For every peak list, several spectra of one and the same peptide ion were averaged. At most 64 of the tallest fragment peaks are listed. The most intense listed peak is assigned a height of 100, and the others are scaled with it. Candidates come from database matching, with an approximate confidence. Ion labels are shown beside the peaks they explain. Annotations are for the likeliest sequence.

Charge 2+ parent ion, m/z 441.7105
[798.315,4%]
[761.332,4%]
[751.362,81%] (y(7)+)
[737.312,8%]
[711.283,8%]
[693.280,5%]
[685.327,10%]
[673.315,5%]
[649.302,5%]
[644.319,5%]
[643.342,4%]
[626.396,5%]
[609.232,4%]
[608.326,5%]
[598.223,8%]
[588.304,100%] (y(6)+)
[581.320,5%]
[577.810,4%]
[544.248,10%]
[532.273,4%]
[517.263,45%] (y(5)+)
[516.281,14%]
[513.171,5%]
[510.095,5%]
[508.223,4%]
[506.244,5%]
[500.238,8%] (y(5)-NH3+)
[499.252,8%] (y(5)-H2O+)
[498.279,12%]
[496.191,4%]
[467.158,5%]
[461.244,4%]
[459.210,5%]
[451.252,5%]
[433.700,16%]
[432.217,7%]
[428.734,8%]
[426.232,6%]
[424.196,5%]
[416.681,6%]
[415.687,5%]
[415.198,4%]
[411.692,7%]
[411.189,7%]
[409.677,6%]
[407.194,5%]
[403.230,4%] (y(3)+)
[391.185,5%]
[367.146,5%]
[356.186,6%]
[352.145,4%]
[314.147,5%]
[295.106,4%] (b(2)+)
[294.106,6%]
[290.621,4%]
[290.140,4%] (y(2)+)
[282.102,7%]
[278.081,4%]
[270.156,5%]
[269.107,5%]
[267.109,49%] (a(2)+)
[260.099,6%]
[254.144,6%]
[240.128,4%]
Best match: MYAGGLDR 99%
Mods: none
Molecular formula: C37H59N11O12S
Monoisotopic mass: 881.4065 Da
Explained intensity: 48%
Order not fixed by the main ion series: D7-R8

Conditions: The sample is from Zea mays. Fragmentation technique: CID.